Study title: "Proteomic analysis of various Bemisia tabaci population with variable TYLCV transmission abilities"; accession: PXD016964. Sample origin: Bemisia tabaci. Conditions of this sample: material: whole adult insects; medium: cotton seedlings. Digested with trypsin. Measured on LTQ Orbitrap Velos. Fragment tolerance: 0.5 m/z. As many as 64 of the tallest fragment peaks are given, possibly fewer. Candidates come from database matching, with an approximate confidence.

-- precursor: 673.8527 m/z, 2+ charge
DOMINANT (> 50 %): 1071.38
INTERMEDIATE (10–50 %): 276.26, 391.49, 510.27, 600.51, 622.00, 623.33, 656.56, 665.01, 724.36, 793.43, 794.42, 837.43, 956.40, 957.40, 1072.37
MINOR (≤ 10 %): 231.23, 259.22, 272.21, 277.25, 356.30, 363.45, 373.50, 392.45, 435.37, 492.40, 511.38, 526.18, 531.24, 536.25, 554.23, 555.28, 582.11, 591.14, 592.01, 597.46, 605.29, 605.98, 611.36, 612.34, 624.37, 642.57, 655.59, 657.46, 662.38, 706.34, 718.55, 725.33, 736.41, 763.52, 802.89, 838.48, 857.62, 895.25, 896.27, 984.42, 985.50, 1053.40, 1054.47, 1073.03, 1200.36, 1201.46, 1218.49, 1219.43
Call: FKDYGLLFSEK
Estimated confidence: 99%
Modified residues: none
Formula: C65H95N13O18
Explained intensity: 76%
Bonds covered: 8 of 10
Source protein: Voltage-dependent anion-selective channel (BEMITA_LOCUS10829, A0A9P0G139)
Taxon: Bemisia tabaci
Order not shown by the fragments: S9-K11
Peak assignments: 276.26 = y(2) or b(2) | 510.27 = y(4) | 511.38 = y(4) M+1 | 526.18 = a(4) | 554.23 = b(4) | 555.28 = b(4) M+1 | 600.51 = y(10)++ | 605.29 = y(5)-H2O | 623.33 = y(5) | 624.37 = y(5) M+1 | 665.01 = precursor-H2O++ | 718.55 = y(6)-H2O | 724.36 = b(6) | 725.33 = b(6) M+1 | 736.41 = y(6) | 793.43 = y(7) | 794.42 = y(7) M+1 | 837.43 = b(7) | 838.48 = b(7) M+1 | 956.40 = y(8) | 957.40 = y(8) M+1 | 984.42 = b(8) | 985.50 = b(8) M+1 | 1071.38 = y(9) | 1072.37 = y(9) M+1